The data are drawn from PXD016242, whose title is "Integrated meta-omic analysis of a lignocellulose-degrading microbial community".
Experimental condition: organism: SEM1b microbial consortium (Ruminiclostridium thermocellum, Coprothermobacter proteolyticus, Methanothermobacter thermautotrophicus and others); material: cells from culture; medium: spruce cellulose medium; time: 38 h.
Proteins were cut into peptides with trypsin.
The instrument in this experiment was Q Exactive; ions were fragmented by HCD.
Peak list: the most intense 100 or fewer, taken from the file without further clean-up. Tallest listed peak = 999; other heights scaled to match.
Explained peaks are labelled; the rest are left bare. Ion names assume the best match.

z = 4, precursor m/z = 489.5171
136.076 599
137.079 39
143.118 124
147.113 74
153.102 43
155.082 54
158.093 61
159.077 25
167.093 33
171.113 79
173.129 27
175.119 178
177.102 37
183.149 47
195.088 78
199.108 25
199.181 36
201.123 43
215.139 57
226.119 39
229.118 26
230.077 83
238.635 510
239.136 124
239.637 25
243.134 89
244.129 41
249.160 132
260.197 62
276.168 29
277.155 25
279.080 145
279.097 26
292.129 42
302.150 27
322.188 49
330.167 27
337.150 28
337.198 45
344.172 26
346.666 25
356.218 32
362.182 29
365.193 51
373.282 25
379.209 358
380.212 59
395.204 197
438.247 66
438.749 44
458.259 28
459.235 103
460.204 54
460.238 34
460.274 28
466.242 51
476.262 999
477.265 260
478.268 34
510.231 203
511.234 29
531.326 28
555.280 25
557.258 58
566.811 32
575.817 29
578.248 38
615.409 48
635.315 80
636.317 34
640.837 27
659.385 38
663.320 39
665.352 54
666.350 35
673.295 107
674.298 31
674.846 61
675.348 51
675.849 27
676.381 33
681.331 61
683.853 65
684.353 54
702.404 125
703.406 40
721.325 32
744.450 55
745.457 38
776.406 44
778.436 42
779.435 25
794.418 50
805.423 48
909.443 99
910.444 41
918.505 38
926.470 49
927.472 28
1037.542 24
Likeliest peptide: none found